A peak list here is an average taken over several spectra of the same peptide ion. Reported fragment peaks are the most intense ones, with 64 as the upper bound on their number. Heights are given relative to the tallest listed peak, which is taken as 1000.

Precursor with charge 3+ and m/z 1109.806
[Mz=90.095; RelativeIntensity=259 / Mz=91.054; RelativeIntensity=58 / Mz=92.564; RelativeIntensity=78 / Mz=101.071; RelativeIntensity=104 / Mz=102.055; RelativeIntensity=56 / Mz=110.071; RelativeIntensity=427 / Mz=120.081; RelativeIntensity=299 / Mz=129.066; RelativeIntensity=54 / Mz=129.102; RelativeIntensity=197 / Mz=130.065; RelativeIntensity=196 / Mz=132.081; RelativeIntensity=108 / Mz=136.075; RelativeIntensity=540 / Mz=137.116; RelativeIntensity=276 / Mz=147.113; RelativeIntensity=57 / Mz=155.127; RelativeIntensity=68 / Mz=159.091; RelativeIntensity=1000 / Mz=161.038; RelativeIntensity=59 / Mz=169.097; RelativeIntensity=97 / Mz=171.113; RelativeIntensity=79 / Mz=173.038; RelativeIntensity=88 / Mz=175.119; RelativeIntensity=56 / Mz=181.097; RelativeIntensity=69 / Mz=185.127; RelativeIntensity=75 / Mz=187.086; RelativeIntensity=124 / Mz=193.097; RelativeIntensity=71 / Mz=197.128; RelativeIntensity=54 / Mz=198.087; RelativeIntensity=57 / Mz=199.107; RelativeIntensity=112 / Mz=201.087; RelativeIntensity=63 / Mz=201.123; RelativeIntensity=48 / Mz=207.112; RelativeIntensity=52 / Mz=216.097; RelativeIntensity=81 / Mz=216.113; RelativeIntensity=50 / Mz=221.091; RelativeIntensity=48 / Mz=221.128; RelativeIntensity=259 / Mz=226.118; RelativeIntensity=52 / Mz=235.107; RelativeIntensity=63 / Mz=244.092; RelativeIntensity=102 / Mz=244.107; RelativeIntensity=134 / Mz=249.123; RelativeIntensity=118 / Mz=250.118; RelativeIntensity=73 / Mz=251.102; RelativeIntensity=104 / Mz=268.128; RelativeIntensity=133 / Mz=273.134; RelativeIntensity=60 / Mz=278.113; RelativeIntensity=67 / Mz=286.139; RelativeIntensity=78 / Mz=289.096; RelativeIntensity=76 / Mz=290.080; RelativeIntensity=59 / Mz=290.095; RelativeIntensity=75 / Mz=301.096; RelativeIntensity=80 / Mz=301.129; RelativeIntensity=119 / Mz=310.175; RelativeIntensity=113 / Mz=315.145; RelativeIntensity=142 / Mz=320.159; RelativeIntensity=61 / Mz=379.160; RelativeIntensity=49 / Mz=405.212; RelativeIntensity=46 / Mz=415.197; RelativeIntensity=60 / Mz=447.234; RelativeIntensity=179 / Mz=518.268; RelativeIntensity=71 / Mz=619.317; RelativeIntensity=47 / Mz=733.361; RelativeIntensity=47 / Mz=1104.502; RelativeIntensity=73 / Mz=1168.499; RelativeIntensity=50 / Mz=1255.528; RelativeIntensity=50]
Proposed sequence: AGWC(cam)ADYN(deam)EPTSFLNTMLSNSSM(ox)NTAHYK (45%); or AGWC(cam)ADYNEPTSFLN(deam)TMLSNSSM(ox)NTAHYK (40%)
Localization is not certain.
Protein match: Periplasmic oligopeptide-binding protein OppA (oppA, P23843)
Organism: Escherichia coli
Assigned peaks (best match):
* 101.071 = a2
* 102.055 = Imm-E
* 110.071 = Imm-H
* 120.081 = Imm-F
* 129.066 = b2
* 129.102 = y1-H2O
* 136.075 = Imm-Y
* 147.113 = y1
* 159.091 = Imm-W
* 171.113 = int PT-CO
* 181.097 = int PT-H2O
* 198.087 = int NT-H2O
* 199.107 = int PT
* 201.123 = int LS
* 207.112 = int SF-CO
* 216.097 = int NT
* 216.113 = int GW-CO
* 235.107 = int SF
* 244.107 = int GW
* 268.128 = int PTS-H2O
* 273.134 = int HY-CO
* 286.139 = int PTS
* 301.129 = int HY
* 310.175 = y2
* 315.145 = b3
* 447.234 = y3
* 518.268 = y4
* 619.317 = y5
* 733.361 = y6
* 1104.502 = y10-CH4SO
* 1168.499 = y10
* 1255.528 = y11

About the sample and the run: The sample analysed here came from Escherichia coli. Fragmentation by HCD.